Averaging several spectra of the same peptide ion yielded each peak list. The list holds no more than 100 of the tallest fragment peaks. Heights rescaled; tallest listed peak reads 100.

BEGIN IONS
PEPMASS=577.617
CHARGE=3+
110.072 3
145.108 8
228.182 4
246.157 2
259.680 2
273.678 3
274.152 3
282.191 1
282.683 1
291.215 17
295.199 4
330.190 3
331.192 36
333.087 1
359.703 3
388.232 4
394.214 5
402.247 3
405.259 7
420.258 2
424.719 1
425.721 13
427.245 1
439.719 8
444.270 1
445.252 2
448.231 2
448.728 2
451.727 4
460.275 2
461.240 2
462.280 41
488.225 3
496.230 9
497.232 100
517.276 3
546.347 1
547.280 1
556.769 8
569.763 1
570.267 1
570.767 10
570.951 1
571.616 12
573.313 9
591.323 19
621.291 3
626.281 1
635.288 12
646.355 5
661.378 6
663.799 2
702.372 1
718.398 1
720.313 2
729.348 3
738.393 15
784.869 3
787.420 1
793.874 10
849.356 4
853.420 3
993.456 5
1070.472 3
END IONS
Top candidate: [iTRAQ4plex]-EK[iTRAQ4plex]DGC[Carbamidomethyl]DFEGNK[iTRAQ4plex]
P(correct): 99%
PTMs: an iTRAQ 4-plex tag on the N-terminus, an iTRAQ 4-plex tag on K2, carbamidomethylation on C5 and an iTRAQ 4-plex tag on K11
Theoretical neutral mass: 1729.8307 Da
Intensity explained: 76%
Cleavages seen: 10 of 10
Residues whose order the peaks leave open: none
Fragment matches:
- 145.108: whole tag
- 246.157: a1
- 273.678: b2²⁺
- 274.152: b1
- 291.215: y1
- 331.192: b3²⁺
- 333.087: internal DGC[Carbamidomethyl]
- 359.703: b4²⁺
- 388.232: y2-NH3
- 405.259: y2
- 439.719: b5²⁺
- 444.270: y3-H2O
- 445.252: y3-NH3
- 462.280: y3
- 488.225: b6-H2O²⁺
- 497.232: b6²⁺
- 546.347: b2
- 570.767: b7²⁺
- 571.616: precursor-H2O³⁺
- 573.313: y4-H2O
- 591.323: y4
- 626.281: b8-H2O²⁺
- 635.288: b8²⁺
- 661.378: b3
- 663.799: b9²⁺
- 718.398: b4
- 729.348: y10²⁺
- 738.393: y5
- 853.420: y6
- 993.456: b6
- 1070.472: y8

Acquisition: The sample was obtained from Plasmodium falciparum. How were the ions fragmented? By HCD.